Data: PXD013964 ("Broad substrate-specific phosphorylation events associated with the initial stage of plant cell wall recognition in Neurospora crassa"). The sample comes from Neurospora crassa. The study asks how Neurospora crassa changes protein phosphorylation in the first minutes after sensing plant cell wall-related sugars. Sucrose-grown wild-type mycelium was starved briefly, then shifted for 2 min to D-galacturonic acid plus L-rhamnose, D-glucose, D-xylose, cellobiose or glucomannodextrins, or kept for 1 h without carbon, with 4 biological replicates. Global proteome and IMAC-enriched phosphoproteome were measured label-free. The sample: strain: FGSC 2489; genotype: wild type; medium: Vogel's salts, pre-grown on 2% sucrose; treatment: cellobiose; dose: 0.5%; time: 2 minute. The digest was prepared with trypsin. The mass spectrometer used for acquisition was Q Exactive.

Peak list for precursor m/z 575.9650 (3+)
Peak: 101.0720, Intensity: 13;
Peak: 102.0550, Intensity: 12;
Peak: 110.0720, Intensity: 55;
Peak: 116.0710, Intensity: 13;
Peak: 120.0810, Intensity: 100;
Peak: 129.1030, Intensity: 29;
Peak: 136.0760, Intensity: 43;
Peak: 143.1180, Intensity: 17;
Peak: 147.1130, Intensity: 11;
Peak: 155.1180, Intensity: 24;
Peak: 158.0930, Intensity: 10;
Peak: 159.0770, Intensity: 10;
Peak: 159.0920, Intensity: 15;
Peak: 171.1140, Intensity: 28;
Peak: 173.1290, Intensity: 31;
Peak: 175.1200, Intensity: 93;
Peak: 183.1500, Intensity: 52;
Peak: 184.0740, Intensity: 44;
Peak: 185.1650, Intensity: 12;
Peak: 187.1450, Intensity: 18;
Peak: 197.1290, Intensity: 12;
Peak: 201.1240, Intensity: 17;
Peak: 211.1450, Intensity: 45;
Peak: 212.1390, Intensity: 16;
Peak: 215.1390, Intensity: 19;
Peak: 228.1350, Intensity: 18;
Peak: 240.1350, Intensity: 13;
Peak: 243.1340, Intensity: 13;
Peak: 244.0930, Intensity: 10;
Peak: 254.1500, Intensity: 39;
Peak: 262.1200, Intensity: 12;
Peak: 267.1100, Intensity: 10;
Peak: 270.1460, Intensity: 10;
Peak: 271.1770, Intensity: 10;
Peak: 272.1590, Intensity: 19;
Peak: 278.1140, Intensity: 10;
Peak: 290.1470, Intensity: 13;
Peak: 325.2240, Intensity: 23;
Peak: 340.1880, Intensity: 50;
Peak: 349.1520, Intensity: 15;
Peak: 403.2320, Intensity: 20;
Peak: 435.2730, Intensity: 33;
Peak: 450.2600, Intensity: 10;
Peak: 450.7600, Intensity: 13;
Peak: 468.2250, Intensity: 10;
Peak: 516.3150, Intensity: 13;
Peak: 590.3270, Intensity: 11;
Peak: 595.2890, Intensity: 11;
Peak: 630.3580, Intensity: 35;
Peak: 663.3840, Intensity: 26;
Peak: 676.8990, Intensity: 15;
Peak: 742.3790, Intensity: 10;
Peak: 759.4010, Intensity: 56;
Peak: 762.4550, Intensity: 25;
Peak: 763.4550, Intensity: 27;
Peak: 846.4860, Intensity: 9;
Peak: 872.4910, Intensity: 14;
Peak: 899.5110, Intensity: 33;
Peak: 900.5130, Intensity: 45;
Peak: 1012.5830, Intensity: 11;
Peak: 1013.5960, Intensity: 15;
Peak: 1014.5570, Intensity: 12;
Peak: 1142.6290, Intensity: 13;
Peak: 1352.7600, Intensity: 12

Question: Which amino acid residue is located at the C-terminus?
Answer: R, that is, arginine.

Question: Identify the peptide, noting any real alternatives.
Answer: FGGYAVASTIENILDR
Probability: 99%

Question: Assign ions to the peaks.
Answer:
ion	m/z
imm(F)	120.08
y1+	175.12
y6+	759.40
imm(Y)	136.08
y5+	630.36
y3+	403.23
int. GGYA	349.15
y7+	872.49
y2+	290.15
y4+	516.32
b3+	262.12
imm(E)	102.06
b6+	595.29
y1-NH3+	158.09
y6-NH3+	742.38
int. GGY	278.11

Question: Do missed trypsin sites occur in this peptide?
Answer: None present.

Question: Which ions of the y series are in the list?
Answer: y1, y2, y3, y4, y5, y6 and y7.

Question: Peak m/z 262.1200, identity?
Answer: m/z 262.1200 corresponds to b3+, i.e. the first 3 residues (FGG), charge 1+.

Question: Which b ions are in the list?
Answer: b3 and b6.